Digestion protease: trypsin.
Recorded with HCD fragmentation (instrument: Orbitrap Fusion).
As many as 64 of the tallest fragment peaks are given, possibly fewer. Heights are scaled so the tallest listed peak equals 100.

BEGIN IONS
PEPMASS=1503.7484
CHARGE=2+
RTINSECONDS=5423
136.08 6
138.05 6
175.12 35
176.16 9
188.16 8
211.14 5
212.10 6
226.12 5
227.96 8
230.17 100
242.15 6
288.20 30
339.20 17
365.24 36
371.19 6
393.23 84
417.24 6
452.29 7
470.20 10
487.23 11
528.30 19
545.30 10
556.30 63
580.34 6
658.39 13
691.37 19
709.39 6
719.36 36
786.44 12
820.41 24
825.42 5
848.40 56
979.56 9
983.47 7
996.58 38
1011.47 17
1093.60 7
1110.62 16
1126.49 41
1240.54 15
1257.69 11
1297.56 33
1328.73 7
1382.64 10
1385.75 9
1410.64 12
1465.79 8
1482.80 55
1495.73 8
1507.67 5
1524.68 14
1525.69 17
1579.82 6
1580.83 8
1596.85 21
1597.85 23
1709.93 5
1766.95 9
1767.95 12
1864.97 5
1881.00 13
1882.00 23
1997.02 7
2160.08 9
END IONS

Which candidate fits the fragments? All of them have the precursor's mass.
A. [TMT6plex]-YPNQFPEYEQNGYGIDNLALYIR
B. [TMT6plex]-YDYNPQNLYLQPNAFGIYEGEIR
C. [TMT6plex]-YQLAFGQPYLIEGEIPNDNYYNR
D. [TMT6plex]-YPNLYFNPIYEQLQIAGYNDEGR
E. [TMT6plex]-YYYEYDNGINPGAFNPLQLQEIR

Chosen: E ([TMT6plex]-YYYEYDNGINPGAFNPLQLQEIR).

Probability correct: 99%
Interpreted peaks:
| m/z | ion |
|---|---|
| 230.17 | cleaved tag |
| 393.23 | b1+ |
| 556.30 | b2+ |
| 848.40 | b4+ |
| 1482.80 | y13+ |
| 1126.49 | b6+ |
| 996.58 | y8+ |
| 719.36 | b3+ |
| 365.24 | a1+ |
| 175.12 | y1+ |
| 1297.56 | b8+ |
| 288.20 | y2+ |
| 820.41 | a4+ |
| 1882.00 | y17+ M+1 |
| 1597.85 | y14+ M+1 |
| 1596.85 | y14+ |
| 691.37 | a3+ |
| 528.30 | a2+ |
| 339.20 | int PLQ |
| 1525.69 | b10+ M+1 |
| 1011.47 | b5+ |
| 1110.62 | y9+ |
| 1240.54 | b7+ |
| 1524.68 | b10+ |
| 658.39 | y5+ |
| 1881.00 | y17+ |
| 786.44 | y6+ |
| 1767.95 | y16+ M+1 |
| 1410.64 | b9+ |
| 1257.69 | y10+ |
| 487.23 | int PGAFN |
| 545.30 | y4+ |
| 1382.64 | a9+ |
| 979.56 | y8-NH3+ |
| 1385.75 | y12+ |
| 1766.95 | y16+ |
| 1580.83 | y14-NH3+ M+1 |
| 1465.79 | y13-NH3+ |
| 983.47 | a5+ |
| 1328.73 | y11+ |
| 1093.60 | y9-NH3+ |
| 452.29 | int PLQL |
| 371.19 | int LQE |
| 709.39 | int PLQLQE |
| 417.24 | y3+ |
| 580.34 | int PLQLQ |
| 242.15 | int LQ |
| 136.08 | imm(Y) |
| 1579.82 | y14-NH3+ |
| 212.10 | int NP |
| 1507.67 | b10-NH3+ |
| 211.14 | int PL |
| 226.12 | int PGA |
| 1709.93 | y15+ |